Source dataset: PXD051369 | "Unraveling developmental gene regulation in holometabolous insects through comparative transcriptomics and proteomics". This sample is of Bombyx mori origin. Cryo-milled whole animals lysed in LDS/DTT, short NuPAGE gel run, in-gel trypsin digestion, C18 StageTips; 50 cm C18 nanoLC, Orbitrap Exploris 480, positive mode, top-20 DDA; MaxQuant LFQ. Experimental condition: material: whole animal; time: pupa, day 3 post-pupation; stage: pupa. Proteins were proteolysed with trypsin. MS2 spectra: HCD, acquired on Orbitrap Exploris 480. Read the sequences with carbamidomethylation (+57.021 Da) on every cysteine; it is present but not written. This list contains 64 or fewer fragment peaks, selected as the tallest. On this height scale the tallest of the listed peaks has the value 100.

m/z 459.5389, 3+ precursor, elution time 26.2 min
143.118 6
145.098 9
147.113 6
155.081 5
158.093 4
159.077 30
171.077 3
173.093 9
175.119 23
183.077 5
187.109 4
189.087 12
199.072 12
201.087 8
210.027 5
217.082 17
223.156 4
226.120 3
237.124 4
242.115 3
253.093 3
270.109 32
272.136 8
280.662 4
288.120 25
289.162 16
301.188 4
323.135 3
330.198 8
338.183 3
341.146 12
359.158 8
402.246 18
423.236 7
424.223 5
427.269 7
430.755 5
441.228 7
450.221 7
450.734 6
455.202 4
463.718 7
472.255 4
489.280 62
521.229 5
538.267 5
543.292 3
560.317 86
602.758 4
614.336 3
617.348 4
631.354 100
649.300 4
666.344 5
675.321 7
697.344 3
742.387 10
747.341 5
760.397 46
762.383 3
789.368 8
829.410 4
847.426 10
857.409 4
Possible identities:
* ATYDHNHDTFR (highly likely, 90%)
Calculated mass: 1375.5905 Da | Precursor mass error: +3.2 ppm | Matched intensity: 13% | Cleavages seen: 8 of 10 | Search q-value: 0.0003 | Protein match: ER lumen protein-retaining receptor (692878, Q2F604) | Neutral mass: 1375.595 Da | Stretches of unproven order: A1-T2, T9-F10
Assignments: y1 (175.119), y3 (423.236), y4 (538.267), y5 (675.321), y6 (789.368), y7^2 (463.718), y8^2 (521.229), y9^2 (602.758), b2 (173.093), y1-NH3 (158.093), y7-NH3^2 (455.202), b2-H2O (155.081), a2 (145.098)